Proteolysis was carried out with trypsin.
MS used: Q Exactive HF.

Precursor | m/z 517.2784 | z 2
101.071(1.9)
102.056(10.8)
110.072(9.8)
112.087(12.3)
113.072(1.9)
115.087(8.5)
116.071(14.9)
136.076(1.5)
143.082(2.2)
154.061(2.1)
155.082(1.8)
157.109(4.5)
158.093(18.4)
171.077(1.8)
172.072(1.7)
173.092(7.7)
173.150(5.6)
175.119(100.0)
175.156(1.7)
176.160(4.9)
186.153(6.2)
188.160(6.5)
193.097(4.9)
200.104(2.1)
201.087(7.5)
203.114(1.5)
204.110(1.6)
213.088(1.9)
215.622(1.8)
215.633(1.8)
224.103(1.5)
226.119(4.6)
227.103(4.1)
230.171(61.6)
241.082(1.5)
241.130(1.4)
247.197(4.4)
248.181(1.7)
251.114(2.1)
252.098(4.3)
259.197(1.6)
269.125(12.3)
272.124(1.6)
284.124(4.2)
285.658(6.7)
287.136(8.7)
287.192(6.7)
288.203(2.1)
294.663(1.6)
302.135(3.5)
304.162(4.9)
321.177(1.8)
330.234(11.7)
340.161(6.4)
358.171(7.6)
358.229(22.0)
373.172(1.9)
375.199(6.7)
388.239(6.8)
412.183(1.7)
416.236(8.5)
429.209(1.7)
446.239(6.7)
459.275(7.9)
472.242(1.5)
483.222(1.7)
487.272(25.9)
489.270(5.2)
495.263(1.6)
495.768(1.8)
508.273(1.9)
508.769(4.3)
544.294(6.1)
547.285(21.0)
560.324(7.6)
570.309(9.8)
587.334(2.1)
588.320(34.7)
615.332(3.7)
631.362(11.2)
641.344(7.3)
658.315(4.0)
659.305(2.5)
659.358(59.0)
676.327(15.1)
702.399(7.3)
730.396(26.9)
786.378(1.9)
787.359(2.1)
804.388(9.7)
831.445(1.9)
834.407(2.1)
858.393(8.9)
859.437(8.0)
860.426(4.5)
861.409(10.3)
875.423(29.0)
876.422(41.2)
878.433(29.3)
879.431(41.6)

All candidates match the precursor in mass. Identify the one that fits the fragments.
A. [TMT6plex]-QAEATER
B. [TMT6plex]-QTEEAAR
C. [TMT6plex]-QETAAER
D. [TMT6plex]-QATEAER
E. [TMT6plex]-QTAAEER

The answer is C. Totals of matched b and y ions: 6 for A, 7 for B, 12 for C, 8 for D and 7 for E.

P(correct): 99%
Peaks accounted for:
101.07 → Q immonium
102.06 → E immonium
112.09 → R-NH3 immonium
115.09 → int. AA-CO
143.08 → int. AA
155.08 → int. TA-H2O
157.11 → y1-H2O
158.09 → y1-NH3
173.09 → int. TA
175.12 → y1
201.09 → int. AE
230.17 → cleaved tag
272.12 → int. AAE
284.12 → int. ETA-H2O
287.14 → y2-NH3
302.14 → int. ETA
304.16 → y2
330.23 → a1
358.17 → y3-NH3
358.23 → b1
373.17 → int. ETAA
375.20 → y3
429.21 → y4-NH3
446.24 → y4
459.28 → a2
487.27 → b2
508.27 → precursor-H2O++
508.77 → precursor-NH3++
547.29 → y5
560.32 → a3
570.31 → b3-H2O
588.32 → b3
631.36 → a4
641.34 → b4-H2O
658.32 → y6-H2O
659.31 → y6-NH3
659.36 → b4
676.33 → y6
702.40 → a5
730.40 → b5
831.45 → a6
859.44 → b6